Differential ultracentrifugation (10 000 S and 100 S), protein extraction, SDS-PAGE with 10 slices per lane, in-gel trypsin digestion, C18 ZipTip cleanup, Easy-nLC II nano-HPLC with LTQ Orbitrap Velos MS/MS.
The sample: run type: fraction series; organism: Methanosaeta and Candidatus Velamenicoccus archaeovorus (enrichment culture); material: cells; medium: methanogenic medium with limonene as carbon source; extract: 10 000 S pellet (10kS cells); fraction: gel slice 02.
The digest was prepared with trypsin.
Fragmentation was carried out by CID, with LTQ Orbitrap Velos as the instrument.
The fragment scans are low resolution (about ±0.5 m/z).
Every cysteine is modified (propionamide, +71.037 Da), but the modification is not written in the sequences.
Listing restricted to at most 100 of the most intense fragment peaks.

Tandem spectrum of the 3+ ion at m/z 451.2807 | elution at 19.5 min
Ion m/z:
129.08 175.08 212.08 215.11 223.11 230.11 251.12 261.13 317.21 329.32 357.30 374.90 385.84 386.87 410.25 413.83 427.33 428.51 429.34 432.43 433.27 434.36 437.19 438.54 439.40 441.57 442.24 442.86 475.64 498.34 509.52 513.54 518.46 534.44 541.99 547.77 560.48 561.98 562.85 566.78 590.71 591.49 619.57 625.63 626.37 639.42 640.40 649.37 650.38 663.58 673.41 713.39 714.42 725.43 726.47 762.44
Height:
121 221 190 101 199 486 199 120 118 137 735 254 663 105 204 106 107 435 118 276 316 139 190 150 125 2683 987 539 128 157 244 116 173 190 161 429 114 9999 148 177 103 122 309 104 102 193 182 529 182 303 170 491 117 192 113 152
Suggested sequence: TKPLAKPAIDAVK [very high]
Elemental formula: C62H110N16O17 | Theoretical neutral mass: 1350.8235 Da | Explained intensity: 47% | Stretches of unproven order: T1-K2, P3-K6, P7-K13
Annotated peaks:
m/z 230.11: b2
m/z 357.30: y7^2
m/z 509.52: b10-18^2
m/z 561.98: y11^2
m/z 713.39: y7
m/z 714.42: y7 iso1